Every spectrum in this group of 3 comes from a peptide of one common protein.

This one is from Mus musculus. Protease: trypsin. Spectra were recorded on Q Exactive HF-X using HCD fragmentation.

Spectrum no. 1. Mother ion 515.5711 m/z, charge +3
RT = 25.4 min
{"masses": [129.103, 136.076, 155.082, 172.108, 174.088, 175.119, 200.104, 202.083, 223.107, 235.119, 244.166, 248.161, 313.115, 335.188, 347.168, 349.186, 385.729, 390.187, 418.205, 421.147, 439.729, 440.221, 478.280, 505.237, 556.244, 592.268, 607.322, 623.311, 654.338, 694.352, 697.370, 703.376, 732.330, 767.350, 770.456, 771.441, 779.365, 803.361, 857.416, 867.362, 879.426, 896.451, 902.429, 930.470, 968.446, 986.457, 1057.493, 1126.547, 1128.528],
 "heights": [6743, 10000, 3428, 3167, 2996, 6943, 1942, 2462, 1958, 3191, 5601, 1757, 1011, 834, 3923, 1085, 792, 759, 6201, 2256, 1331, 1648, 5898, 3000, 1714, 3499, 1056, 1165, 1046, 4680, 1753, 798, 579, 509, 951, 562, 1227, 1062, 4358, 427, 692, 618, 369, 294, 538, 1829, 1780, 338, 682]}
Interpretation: NSGSAAAEYSEPHPK (99%)
Identified fragments: y(1)-H2O at 129.103 | Imm-Y at 136.076 | a(2) at 174.088 | b(2) at 202.083 | y(2) at 244.166 | y(4) at 478.280 | y(5) at 607.322 | y(6) at 694.352 | y(7) at 857.416 | y(8)-H2O at 968.446 | y(8) at 986.457 | y(9) at 1057.493 | y(10) at 1128.528

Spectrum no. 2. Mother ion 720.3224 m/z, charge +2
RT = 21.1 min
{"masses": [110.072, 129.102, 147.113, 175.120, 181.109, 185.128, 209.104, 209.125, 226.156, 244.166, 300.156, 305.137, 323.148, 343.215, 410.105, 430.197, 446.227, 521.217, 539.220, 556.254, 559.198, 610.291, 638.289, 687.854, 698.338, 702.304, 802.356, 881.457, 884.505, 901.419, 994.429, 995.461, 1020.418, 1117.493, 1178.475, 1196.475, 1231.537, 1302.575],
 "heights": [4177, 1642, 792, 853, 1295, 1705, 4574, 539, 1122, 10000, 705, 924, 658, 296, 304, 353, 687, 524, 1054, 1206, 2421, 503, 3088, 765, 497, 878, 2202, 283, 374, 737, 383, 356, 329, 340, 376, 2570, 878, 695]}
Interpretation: HANSEVPSGDSDPK (99%)
Identified fragments: Imm-H at 110.072 | y(1)-H2O at 129.102 | y(1) at 147.113 | a(2) at 181.109 | b(2) at 209.104 | y(2)-H2O at 226.156 | y(2) at 244.166 | b(3)-H2O at 305.137 | b(3) at 323.148 | y(4) at 446.227 | b(5)-H2O at 521.217 | b(5) at 539.220 | internal PSGDSD at 559.198 | a(6) at 610.291 | b(6) at 638.289 | y(8) at 802.356 | y(9) at 901.419 | b(10) at 994.429 | y(11) at 1117.493 | b(12)-H2O at 1178.475 | b(12) at 1196.475 | y(12) at 1231.537 | y(13) at 1302.575

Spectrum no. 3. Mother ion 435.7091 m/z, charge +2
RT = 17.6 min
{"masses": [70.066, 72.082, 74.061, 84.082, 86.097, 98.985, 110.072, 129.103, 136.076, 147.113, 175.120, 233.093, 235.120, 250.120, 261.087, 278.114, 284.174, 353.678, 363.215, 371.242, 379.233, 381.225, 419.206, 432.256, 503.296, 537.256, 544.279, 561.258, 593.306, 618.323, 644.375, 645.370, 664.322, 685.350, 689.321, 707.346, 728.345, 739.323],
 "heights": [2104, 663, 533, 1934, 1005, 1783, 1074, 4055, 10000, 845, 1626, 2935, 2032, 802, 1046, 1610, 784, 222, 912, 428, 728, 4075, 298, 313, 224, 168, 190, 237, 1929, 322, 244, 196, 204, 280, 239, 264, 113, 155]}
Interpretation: YNPDPHK (99%)
Identified fragments: Imm-P at 70.066 | Imm-K-NH3 at 84.082 | Imm-H at 110.072 | y(1)-H2O at 129.103 | Imm-Y at 136.076 | y(1) at 147.113 | internal PH at 235.120 | a(2) at 250.120 | b(2)-NH3 at 261.087 | b(2) at 278.114 | y(2) at 284.174 | y(3)-H2O at 363.215 | y(3) at 381.225 | y(5) at 593.306 | y(6) at 707.346

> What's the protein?
Zinc finger protein 217 (Zfp217, Q3U0X6).

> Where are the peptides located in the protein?
HANSEVPSGDSDPK (361-374), YNPDPHK (729-735), NSGSAAAEYSEPHPK (897-911).

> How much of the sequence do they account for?
Residue count: 36 covered of 1041 total (3%).